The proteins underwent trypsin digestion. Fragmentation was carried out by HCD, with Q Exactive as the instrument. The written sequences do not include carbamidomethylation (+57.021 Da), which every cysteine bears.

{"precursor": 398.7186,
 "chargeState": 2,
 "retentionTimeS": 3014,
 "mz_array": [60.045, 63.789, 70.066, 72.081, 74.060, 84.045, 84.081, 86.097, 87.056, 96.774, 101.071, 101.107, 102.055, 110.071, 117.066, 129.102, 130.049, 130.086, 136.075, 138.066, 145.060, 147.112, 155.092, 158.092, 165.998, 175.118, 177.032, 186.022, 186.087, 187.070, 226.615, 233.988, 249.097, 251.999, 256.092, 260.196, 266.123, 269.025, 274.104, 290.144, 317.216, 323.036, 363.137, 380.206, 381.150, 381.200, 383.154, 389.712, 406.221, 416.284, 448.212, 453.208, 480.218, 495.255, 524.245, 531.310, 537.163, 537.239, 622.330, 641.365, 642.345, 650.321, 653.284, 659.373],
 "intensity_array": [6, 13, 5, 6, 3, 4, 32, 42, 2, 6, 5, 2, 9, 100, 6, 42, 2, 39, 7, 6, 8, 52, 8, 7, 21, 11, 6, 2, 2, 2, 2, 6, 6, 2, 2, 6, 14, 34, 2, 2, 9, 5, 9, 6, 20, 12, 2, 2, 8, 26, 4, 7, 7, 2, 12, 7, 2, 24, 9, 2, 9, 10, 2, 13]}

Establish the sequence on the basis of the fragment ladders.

The precursor at m/z 398.7186, charge 2+, has a neutral mass of 795.423 Da.

In the y series, reading runs from the C-terminus and begins at water plus a proton (19.018):
y1 147.112: +128.094 = K
y2 260.196: +113.084 = L/I
y(n) 416.284: +156.088 = possibly R, or G + V
y(n) 531.310: +115.026 = D
y(n) 659.373: +128.063 = Q
Whole peptide (MH+) minus the last y ion: 137.06 = H

With a proton (1.007) as the starting point, the b ladder from the N-terminus reads:
b2 266.123: +265.116 = possibly H + Q
b3 381.150: +115.027 = D
b(n) 537.239: +156.089 = possibly R, or G + V
b(n) 650.321: +113.082 = L/I
Step from the final b ion to the whole peptide (MH+ - H2O): 128.10 = K

The steps fix HQD[156.089]LK, where a mass stands for residues that they leave open. Mass does not tell L from I, so L stands for either.

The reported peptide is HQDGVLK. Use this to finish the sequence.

GV weighs 156.090, for the gap of 156.089.
Peptide mass: 795.424 Da (calculated).

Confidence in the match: 0.85
Competing matches: HQDVGLK, probability 0.10
Marked peaks for the first candidate: 72.081: imm V, 84.045: imm Q-NH3, 84.081: imm K-NH3, 86.097: imm L/I, 101.071: imm Q, 101.107: imm K, 110.071: imm H, 129.102: y1-H2O, 130.086: y1-NH3, 147.112: y1, 249.097: b2-NH3, 260.196: y2, 266.123: b2, 363.137: b3-H2O, 381.150: b3, 389.712: p-H2O++, 416.284: y4, 531.310: y5, 537.239: b5, 622.330: a6, 641.365: y6-H2O, 642.345: y6-NH3, 650.321: b6, 659.373: y6